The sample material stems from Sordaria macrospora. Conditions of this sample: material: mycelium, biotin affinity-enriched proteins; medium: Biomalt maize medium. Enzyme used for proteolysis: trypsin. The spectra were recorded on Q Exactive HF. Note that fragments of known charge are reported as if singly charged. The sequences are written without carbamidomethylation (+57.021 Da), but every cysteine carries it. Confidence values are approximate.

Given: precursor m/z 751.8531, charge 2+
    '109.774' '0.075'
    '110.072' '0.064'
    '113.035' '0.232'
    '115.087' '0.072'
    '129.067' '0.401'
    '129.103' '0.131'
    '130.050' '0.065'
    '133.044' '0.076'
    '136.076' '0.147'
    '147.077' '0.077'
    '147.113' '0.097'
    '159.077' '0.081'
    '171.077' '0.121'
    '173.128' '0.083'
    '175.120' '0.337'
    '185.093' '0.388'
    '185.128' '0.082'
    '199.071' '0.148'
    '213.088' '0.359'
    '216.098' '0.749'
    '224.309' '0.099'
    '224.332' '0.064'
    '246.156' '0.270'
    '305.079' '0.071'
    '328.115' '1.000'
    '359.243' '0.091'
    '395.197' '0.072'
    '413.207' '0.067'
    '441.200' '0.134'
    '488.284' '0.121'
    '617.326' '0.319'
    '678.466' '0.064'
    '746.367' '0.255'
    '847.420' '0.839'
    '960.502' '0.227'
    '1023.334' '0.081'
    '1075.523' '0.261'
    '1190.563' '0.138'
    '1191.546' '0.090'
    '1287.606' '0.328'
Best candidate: TNPDDLTEEEIAR
P(correct): 0.99
Formula: C61H99N17O27; Monoisotopic mass: 1501.6896 Da; Precursor error: +1.3 ppm; Share of listed intensity explained: 72%; Backbone bonds with an ion: 11 of 12; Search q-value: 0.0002; Protein: C-1-tetrahydrofolate synthase, cytoplasmic (SMACR_06300, A0A8S9A023); Protein positions: 708-720; Order not shown by the fragments: T1-N2
Fragment ions: 175.120: y(1), 246.156: y(2), 359.243: y(3), 488.284: y(4), 617.326: y(5), 746.367: y(6), 847.420: y(7), 960.502: y(8), 1075.523: y(9), 1190.563: y(10), 1287.606: y(11), 216.098: b(2), 199.071: b(2)-NH3, 185.093: internal PD-CO, 185.128: internal IA, 213.088: internal PD, 328.115: internal PDD, 441.200: internal PDDL